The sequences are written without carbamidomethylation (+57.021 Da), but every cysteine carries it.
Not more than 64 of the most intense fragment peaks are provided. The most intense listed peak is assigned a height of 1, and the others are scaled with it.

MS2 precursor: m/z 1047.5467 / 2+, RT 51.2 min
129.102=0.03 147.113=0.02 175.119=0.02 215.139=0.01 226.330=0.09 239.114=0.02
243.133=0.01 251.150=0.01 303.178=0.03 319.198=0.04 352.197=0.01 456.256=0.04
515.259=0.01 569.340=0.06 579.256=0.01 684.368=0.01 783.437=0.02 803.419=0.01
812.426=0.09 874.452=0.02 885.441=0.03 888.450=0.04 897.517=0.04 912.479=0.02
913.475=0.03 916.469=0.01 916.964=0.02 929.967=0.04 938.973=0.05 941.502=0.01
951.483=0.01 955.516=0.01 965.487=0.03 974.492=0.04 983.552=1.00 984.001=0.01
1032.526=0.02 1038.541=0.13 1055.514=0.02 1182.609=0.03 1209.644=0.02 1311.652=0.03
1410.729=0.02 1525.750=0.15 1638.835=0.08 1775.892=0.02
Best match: EILDSRGNPTVEVDLHTAK [very strong, 99%]
Mods: none | Calculated mass: 2093.0753 Da | Error: +1.7 ppm | Matched intensity: 43%
Peak labels:
mz,ion
1525.750,b14
1038.541,parent-18^2
812.426,y15^2
1638.835,b15
569.340,y5
938.973,b17^2
319.198,y3
888.450,b16^2
929.967,b17-18^2
456.256,y4
974.492,b18^2
1311.652,b12
885.441,b8
1182.609,b11
129.102,y1-18
239.114,int. HT
1410.729,b13
1775.892,b16
147.113,y1
1209.644,y11
912.479,y8
783.437,y7
684.368,y6
243.133,b2
215.139,a2
803.419,y15-18^2
251.150,int. LH
352.197,int. LHT

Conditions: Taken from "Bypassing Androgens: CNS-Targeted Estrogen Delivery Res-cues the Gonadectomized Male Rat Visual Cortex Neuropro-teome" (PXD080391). The sample comes from Rattus norvegicus. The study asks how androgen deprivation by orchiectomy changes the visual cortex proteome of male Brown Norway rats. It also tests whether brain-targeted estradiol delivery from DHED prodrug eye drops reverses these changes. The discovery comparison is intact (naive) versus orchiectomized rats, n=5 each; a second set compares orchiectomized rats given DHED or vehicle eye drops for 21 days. Experimental condition: strain: Brown Norway; material: visual cortex; treatment: orchiectomy. Enzyme used for proteolysis: trypsin. Acquisition instrument: Orbitrap Exploris 480.